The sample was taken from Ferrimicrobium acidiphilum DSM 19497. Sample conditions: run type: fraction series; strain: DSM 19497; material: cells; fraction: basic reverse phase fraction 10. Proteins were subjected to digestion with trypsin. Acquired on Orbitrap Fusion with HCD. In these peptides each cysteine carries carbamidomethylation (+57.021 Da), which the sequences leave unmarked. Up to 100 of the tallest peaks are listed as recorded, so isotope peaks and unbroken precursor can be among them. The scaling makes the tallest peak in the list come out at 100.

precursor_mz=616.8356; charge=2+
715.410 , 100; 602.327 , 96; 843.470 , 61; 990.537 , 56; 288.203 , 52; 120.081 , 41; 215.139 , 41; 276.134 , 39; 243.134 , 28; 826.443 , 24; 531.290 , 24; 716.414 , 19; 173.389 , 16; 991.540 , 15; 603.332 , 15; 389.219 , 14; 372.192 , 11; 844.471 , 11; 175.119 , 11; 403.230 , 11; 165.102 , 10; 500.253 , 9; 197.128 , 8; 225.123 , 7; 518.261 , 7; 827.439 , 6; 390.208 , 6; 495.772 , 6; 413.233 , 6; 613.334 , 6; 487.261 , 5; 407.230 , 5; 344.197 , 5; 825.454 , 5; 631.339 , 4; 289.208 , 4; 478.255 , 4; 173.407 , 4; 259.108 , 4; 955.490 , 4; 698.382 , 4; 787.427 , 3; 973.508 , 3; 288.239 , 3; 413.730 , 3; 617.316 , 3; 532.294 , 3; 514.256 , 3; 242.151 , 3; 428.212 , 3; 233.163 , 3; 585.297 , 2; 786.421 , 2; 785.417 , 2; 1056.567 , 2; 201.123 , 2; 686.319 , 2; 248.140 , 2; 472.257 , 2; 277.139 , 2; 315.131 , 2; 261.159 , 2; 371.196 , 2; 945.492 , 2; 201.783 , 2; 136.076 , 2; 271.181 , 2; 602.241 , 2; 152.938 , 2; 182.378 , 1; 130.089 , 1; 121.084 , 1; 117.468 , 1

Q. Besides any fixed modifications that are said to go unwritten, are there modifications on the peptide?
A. None.

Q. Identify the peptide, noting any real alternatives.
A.
- ELFQLAQDIR (confident, 99%)

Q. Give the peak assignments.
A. y6 at 715.41 | y5 at 602.33 | y7 at 843.47 | y8 at 990.54 | y2 at 288.20 | imm(F) at 120.08 | a2 at 215.14 | internal-FQ at 276.13 | b2 at 243.13 | y7-NH3 at 826.44 | y4 at 531.29 | y6 M+1 at 716.41 | y8 M+1 at 991.54 | y5 M+1 at 603.33 | internal-LFQ at 389.22 | b3-H2O at 372.19 | y7 M+1 at 844.47 | y1 at 175.12 | y3 at 403.23 | b4-H2O at 500.25 | b2-H2O at 225.12 | b4 at 518.26 | y7-NH3 M+1 at 827.44 | y8++ at 495.77 | y7-H2O++ at 413.23 | b5-H2O at 613.33 | y8-NH3++ at 487.26 | y7-H2O at 825.45 | y2 M+1 at 289.21 | y6-NH3 at 698.38 | y8-NH3 at 973.51 | y4 M+1 at 532.29 | internal-QL at 242.15 | internal-LAQD at 428.21 | internal-LF-CO at 233.16 | y5-NH3 at 585.30 | internal-FQ-CO at 248.14 | internal-FQ M+1 at 277.14 | internal-AQD at 315.13 | internal-LF at 261.16 | imm(F) M+1 at 121.08